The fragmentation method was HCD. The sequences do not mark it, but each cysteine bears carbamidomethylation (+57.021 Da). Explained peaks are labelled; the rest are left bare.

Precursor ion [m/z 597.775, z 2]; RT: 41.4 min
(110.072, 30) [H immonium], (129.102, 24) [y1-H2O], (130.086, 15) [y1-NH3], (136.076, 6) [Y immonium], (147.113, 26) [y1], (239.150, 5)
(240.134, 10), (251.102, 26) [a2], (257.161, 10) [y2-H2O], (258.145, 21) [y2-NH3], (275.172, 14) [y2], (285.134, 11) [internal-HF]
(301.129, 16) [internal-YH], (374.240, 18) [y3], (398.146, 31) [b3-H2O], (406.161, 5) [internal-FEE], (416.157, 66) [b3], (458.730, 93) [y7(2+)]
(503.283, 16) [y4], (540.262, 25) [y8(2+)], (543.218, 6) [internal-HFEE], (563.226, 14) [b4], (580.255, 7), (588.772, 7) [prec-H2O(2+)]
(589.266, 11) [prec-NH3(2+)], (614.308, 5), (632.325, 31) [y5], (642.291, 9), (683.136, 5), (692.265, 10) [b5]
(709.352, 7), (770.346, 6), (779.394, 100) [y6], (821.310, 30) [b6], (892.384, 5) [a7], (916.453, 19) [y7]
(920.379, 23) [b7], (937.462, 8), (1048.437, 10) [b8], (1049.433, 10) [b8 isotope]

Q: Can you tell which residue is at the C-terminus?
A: Lysine [K].

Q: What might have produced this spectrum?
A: DYHFEEVQK
Chance of being right: 99%